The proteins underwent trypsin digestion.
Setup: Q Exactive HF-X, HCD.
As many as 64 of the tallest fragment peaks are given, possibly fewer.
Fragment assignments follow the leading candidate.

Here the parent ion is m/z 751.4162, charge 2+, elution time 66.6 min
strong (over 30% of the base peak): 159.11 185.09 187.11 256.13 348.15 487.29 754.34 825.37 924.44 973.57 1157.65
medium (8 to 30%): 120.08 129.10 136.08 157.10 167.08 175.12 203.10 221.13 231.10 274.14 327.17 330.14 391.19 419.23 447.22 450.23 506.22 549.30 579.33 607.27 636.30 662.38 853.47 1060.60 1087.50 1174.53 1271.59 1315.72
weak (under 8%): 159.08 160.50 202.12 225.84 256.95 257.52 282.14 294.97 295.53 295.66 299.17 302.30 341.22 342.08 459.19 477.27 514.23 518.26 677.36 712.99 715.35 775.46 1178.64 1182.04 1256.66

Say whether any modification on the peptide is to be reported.
No.

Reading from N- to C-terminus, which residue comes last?
R, arginine.

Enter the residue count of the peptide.
A total of 15 residues.

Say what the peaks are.
m/z 175.12: y1 +R
m/z 450.23: y4 +STS
m/z 549.30: y5 +V
m/z 662.38: y6 +I
m/z 775.46: y7 +L
m/z 973.57: y9 +PT
m/z 487.29: y9(2+)
m/z 1060.60: y10 +S
m/z 1157.65: y11 +P
m/z 579.33: y11(2+)
m/z 1315.72: y13 +SA
m/z 187.11: b2 +SV
m/z 274.14: b3 +S
m/z 256.13: b3-18
m/z 327.17: b4-18
m/z 159.11: a2
m/z 282.14: internal PSP

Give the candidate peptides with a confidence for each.
1. SVSAPSPTLIVSTSR [very strong, 99%]

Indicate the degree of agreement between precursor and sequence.
Taking 751.4147 as the calculated m/z, the error equals +2.0 ppm.

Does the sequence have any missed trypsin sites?
Missed sites: 0.

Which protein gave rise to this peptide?
Phospholipase A2-activating protein (Contains WD40 repeats) (A0A0F7SR46), residues 22 to 36.

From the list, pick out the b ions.
b2 and b3.